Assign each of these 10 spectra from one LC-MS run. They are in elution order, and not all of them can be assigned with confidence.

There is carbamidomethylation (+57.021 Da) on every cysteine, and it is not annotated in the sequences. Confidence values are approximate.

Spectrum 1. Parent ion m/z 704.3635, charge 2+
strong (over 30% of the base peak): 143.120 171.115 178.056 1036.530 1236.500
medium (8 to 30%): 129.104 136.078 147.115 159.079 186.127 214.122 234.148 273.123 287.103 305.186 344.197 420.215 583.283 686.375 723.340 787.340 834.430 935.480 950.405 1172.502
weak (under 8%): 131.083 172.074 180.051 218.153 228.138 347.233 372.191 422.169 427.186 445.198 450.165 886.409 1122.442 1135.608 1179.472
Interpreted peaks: {"147.115": "y1", "218.153": "y2", "834.430": "y8", "935.480": "y9", "1036.530": "y10", "1135.608": "y11", "159.079": "b2", "273.123": "b3", "372.191": "b4", "129.104": "y1-H2O", "131.083": "a2", "344.197": "a4"}
ID: SANVTTDTTEAVAK (prob. 99%)

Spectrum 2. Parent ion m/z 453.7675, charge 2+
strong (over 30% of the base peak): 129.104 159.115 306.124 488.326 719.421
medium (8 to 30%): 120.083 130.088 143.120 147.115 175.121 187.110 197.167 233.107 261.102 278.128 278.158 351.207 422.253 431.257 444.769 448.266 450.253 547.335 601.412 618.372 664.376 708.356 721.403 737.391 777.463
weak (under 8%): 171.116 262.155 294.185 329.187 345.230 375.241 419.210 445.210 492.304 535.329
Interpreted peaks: {"147.115": "y1", "278.158": "y2", "448.266": "y4", "547.335": "y5", "618.372": "y6", "719.421": "y7", "187.110": "b2", "129.104": "y1-H2O", "130.088": "y1-NH3", "351.207": "y7-H2O(2+)", "159.115": "a2", "329.187": "int. TAVG"}
ID: SVTAVGIMK at M+1 (prob. 99%)

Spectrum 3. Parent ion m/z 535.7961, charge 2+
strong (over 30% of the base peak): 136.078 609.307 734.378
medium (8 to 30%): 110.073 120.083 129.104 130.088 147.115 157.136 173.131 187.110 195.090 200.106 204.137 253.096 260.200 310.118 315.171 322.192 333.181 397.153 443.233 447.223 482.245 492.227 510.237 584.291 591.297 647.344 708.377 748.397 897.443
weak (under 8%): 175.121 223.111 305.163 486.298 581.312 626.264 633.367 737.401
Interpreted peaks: {"147.115": "y1", "260.200": "y2", "486.298": "y4", "633.367": "y5", "748.397": "y6", "443.233": "y7(2+)", "322.192": "b3", "584.291": "b5", "129.104": "y1-H2O", "130.088": "y1-NH3", "157.136": "a2", "110.073": "imm H", "120.083": "imm F"}
ID: ALHDFPEIK at M+1 (prob. 99%)

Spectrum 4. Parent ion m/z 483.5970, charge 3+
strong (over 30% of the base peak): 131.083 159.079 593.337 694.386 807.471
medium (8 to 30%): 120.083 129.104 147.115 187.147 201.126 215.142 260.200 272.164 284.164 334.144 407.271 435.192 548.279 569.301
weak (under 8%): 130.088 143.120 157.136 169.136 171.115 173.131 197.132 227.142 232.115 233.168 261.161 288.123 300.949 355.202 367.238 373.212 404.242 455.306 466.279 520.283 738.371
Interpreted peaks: no assignments
ID: no peptide assigned

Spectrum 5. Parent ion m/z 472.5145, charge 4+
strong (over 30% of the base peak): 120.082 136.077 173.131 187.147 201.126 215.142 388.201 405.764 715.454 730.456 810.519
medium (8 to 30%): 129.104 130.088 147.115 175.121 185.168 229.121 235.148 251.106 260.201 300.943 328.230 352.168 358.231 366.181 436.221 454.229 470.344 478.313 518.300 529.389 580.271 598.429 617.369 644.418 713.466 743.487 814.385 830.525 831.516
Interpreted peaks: {"147.115": "y1", "260.201": "y2", "187.147": "y3(2+)", "470.344": "y4", "713.466": "y6", "810.519": "y7", "405.764": "y7(2+)", "229.121": "b2", "366.181": "b3", "814.385": "b7", "129.104": "y1-H2O", "130.088": "y1-NH3", "201.126": "a2", "251.106": "int. SY", "352.168": "int. DHV", "120.082": "imm F", "136.077": "imm Y"}
ID: LDHVDFSYVPDKPILK at M+1 (prob. 99%)

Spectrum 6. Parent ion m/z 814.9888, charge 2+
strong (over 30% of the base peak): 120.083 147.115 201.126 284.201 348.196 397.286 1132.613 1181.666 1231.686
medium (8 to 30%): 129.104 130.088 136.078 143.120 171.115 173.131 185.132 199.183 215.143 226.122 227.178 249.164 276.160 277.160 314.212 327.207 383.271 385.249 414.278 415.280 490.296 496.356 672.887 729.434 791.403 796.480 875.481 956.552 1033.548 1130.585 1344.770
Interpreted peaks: {"147.115": "y1", "276.160": "y2", "490.296": "y4", "791.403": "y6", "1033.548": "y8", "1132.613": "y9", "1231.686": "y10", "1344.770": "y11", "672.887": "y11(2+)", "729.434": "y12(2+)", "171.115": "b2", "284.201": "b3", "397.286": "b4", "496.356": "b5", "129.104": "y1-H2O", "130.088": "y1-NH3", "143.120": "a2", "199.183": "int. II-CO", "215.143": "int. TL", "227.178": "int. II"}
ID: GIIIVVNKWDTLEK at M+1 (prob. 99%)

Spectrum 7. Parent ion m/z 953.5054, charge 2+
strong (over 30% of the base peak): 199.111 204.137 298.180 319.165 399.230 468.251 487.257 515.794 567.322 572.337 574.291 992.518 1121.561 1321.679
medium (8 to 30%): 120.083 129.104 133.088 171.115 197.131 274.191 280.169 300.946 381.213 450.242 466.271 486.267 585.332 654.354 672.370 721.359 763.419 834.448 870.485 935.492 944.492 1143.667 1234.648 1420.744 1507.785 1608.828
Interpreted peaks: {"204.137": "y2", "319.165": "y3", "487.257": "y5", "574.291": "y6", "721.359": "y7", "834.448": "y8", "935.492": "y9", "468.251": "y9(2+)", "992.518": "y10", "1121.561": "y11", "1234.648": "y12", "1321.679": "y13", "1420.744": "y14", "1507.785": "y15", "1608.828": "y16", "199.111": "b2", "298.180": "b3", "399.230": "b4", "486.267": "b5", "585.332": "b6", "672.370": "b7", "129.104": "y1-H2O", "280.169": "b3-H2O", "567.322": "b6-H2O", "654.354": "b7-H2O", "171.115": "a2", "944.492": "p-H2O(2+)", "197.131": "int. PV", "120.083": "imm F"}
ID: TPVTSVSIEGTLFSPAN[Deamidated]GK (prob. 98%)

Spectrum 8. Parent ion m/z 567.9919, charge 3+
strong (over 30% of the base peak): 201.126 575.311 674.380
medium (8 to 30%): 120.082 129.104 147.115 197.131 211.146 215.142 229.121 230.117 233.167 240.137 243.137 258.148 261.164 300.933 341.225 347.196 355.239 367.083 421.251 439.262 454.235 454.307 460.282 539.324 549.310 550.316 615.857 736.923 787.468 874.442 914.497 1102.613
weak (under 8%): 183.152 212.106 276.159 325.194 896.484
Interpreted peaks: {"147.115": "y1", "276.159": "y2", "347.196": "y3", "460.282": "y4", "575.311": "y5", "674.380": "y6", "787.468": "y7", "1102.613": "y10", "615.857": "y11(2+)", "736.923": "y13(2+)", "229.121": "b2", "914.497": "b8", "129.104": "y1-H2O", "258.148": "y2-H2O", "896.484": "b8-H2O", "201.126": "a2", "215.142": "int. IE-CO", "243.137": "int. IE"}
ID: DIIEKDLSIVDLAEK at M+1 (prob. 99%)

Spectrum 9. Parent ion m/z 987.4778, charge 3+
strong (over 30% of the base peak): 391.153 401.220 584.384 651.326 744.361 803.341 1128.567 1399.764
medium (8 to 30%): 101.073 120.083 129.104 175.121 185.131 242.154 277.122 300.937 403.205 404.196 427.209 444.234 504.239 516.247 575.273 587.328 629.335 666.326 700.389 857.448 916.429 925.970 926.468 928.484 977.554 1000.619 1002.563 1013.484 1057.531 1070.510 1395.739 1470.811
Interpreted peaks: {"175.121": "y1", "401.220": "y3", "516.247": "y4", "629.335": "y5", "744.361": "y6", "857.448": "y7", "928.484": "y8", "1057.531": "y9", "1128.567": "y10", "803.341": "b7", "1013.484": "b9", "1070.510": "b10", "185.131": "int. LA", "242.154": "int. QL", "277.122": "int. FE", "101.073": "imm Q", "120.083": "imm F"}
ID: THGYETNPIGGFEADQLAEALDLDPER at M+2 (prob. 95%); alternatively THGYETNPIGGFEADQ[Deamidated]LAEALDLDPER at M+1 (prob. 5%)

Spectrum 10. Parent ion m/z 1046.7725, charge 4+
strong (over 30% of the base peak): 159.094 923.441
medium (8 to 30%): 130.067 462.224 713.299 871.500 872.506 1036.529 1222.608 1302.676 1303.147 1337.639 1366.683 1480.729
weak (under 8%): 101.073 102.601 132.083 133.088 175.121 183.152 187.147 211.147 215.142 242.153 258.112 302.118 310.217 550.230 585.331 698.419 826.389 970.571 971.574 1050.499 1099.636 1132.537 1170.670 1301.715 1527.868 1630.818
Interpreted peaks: {"175.121": "y1", "550.230": "y4", "713.299": "y5", "826.389": "y6", "923.441": "y7", "462.224": "y7(2+)", "1036.529": "y8", "1222.608": "y9", "1337.639": "y10", "215.142": "b2", "585.331": "b5", "698.419": "b6", "1366.683": "b25(2+)", "1480.729": "b27(2+)", "310.217": "b3-H2O", "187.147": "a2", "183.152": "int. LP-CO", "211.147": "int. LP", "242.153": "int. LQ", "258.112": "int. QE", "302.118": "int. DW", "101.073": "imm Q", "159.094": "imm W"}
ID: LTLQEIYPDDHQVALVHSAGSEAEQIDWLPLYEMDR at M+2 (prob. 80%); alternatively LTLQEIYPDDHQ[Deamidated]VALVHSAGSEAEQIDWLPLYEMDR at M+1 (prob. 10%)

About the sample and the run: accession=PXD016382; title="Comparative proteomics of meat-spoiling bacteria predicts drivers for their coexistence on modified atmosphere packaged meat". Sample conditions: material: bacterial cells; medium: meat simulation medium; time: exponential growth phase. Digestion was done with trypsin. MS instrument: Q Exactive HF-X | fragmentation: HCD.